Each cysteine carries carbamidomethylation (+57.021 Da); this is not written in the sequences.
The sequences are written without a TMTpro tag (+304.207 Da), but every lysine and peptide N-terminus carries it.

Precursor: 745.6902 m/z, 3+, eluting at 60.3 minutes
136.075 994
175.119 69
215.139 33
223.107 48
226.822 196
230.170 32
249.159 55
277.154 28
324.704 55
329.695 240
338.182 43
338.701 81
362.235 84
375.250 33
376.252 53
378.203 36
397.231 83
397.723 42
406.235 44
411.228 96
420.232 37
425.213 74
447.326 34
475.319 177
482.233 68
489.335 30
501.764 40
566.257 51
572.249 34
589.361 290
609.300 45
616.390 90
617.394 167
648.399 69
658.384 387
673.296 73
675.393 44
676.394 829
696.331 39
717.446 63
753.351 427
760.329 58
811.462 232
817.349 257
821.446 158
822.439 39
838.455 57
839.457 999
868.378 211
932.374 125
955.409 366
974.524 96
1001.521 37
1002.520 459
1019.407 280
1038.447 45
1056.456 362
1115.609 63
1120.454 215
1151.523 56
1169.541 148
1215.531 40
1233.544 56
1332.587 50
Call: GINSYYLTSDGSTM[+15.9949]SYR - 99%
Formula: C90[13C]7H148N22[15N]2O34S
Calculated mass: 2234.0486 Da
Intensity explained: 81%
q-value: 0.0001
Precursor neutral mass: 2234.049 Da
Order not shown by the fragments: none
Peaks accounted for: 175.12 -> y1, 338.18 -> y2, 425.21 -> y3, 572.25 -> y4, 673.30 -> y5, 760.33 -> y6, 817.35 -> y7, 932.37 -> y8, 1019.41 -> y9, 1120.45 -> y10, 1233.54 -> y11, 362.24 -> b1, 475.32 -> b2, 589.36 -> b3, 676.39 -> b4, 839.46 -> b5, 1002.52 -> b6, 1115.61 -> b7, 609.30 -> y5-CH4SO, 696.33 -> y6-CH4SO, 753.35 -> y7-CH4SO, 868.38 -> y8-CH4SO, 955.41 -> y9-CH4SO, 1056.46 -> y10-CH4SO, 1169.54 -> y11-CH4SO, 1215.53 -> y11-H2O, 658.38 -> b4-H2O, 821.45 -> b5-H2O, 447.33 -> a2, 648.40 -> a4, 811.46 -> a5, 974.52 -> a6, 215.14 -> internal-LT, 249.16 -> internal-YL-CO, 277.15 -> internal-YL, 378.20 -> internal-YLT, 136.08 -> immonium Y

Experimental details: Digestion of the proteins employed trypsin. The data come from Orbitrap Fusion Lumos.